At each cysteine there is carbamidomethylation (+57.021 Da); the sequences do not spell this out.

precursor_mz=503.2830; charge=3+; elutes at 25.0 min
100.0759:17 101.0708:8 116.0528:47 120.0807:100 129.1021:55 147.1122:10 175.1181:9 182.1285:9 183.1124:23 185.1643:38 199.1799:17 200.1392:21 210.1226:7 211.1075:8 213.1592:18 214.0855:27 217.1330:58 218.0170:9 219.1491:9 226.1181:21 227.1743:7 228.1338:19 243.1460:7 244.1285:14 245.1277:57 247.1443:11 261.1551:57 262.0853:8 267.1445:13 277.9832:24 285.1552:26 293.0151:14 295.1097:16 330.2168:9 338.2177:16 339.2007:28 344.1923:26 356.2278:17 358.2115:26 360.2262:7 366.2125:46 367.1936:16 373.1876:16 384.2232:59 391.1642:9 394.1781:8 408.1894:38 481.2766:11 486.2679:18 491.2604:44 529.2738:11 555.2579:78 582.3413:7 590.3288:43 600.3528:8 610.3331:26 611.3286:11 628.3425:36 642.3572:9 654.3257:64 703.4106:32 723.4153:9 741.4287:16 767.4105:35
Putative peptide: QVGVPFIIVFM(ox)NK 0.99
Modifications: oxidation on M11
Elemental formula: C72H114N16O17S
Calculated mass: 1506.8269 Da
Matched intensity: 79%
Order taken from the database: Q1-V2
Assigned peaks:
* 147.1122 = y1
* 261.1551 = y2
* 408.1894 = y3
* 555.2579 = y4
* 654.3257 = y5
* 767.4105 = y6
* 228.1338 = b2
* 285.1552 = b3
* 384.2232 = b4
* 481.2766 = b5
* 628.3425 = b6
* 741.4287 = b7
* 129.1021 = y1-H2O
* 243.1460 = y2-H2O
* 244.1285 = y2-NH3
* 344.1923 = y3-CH4SO
* 391.1642 = y3-NH3
* 491.2604 = y4-CH4SO
* 590.3288 = y5-CH4SO
* 703.4106 = y6-CH4SO
* 210.1226 = b2-H2O
* 211.1075 = b2-NH3
* 267.1445 = b3-H2O
* 366.2125 = b4-H2O
* 367.1936 = b4-NH3
* 610.3331 = b6-H2O
* 723.4153 = b7-H2O
* 101.0708 = a1
* 200.1392 = a2
* 356.2278 = a4
* 600.3528 = a6
* 185.1643 = IV-CO internal
* 199.1799 = II-CO internal
* 213.1592 = IV internal
* 217.1330 = PF-CO internal
* 219.1491 = VF-CO internal
* 227.1743 = II internal
* 245.1277 = PF internal
* 247.1443 = VF internal
* 262.0853 = M(ox)N internal
* 295.1097 = FM(ox) internal
* 358.2115 = PFI internal
* 360.2262 = IVF internal
* 394.1781 = VFM(ox) internal
* 120.0807 = immonium F

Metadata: The proteins had been digested by trypsin. Recorded with HCD fragmentation (instrument: Q Exactive HF).